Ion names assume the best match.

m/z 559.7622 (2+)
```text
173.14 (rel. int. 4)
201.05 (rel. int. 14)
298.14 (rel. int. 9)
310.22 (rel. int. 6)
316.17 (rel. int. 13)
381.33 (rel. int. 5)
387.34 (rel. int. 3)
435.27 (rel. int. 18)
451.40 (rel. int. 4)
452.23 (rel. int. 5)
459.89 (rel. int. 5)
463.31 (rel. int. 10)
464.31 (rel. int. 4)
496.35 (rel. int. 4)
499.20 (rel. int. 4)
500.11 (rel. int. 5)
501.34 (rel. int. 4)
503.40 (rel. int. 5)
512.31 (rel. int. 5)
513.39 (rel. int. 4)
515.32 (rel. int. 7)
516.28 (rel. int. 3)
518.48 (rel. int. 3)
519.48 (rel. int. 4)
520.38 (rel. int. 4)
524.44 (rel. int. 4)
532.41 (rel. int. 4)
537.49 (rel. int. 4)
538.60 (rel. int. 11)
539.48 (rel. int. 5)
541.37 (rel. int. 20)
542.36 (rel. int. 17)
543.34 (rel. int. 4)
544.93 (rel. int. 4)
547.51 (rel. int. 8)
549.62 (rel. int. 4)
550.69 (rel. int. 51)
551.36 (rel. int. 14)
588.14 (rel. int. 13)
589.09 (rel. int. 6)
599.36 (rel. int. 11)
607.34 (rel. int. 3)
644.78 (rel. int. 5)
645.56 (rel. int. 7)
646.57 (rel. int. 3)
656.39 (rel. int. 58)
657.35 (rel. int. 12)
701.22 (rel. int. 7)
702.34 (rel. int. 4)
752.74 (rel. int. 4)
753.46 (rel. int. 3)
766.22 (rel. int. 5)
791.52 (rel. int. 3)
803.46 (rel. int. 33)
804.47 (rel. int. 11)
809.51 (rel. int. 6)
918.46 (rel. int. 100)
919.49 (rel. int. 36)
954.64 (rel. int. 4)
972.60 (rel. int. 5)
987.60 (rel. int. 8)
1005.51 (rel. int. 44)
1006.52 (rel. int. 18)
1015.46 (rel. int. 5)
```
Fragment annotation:
310.22 y2 +YK
381.33 y3 +A
512.31 y4 +M
599.36 y5 +S
656.39 y6 +G
803.46 y7 +F
918.46 y8 +D
459.89 y8++
1005.51 y9 +S
201.05 b2 +IS
316.17 b3 +D
463.31 b4 +F
520.38 b5 +G
607.34 b6 +S
809.51 b8 +MA
972.60 b9 +Y
298.14 b3-H2O
173.14 a2
435.27 a4
550.69 prec-H2O++
464.31 b4 M+1
657.35 y6 M+1
804.47 y7 M+1
919.49 y8 M+1
1006.52 y9 M+1
Proposed peptide: ISDFGSMAYK
ID confidence: 0.99
Chemical formula: C50H75N11O16S
Theoretical neutral mass: 1117.5114 Da
Precursor mass error: -1.4 ppm
Bonds covered: 9 of 9
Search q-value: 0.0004
Species: Butyrivibrio fibrisolvens
Measured neutral mass: 1117.510 Da
Stretches of unproven order: none

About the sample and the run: The enzyme used for digestion was trypsin. Fragmentation = CID. MS2 resolution: low (0.5 m/z tolerance).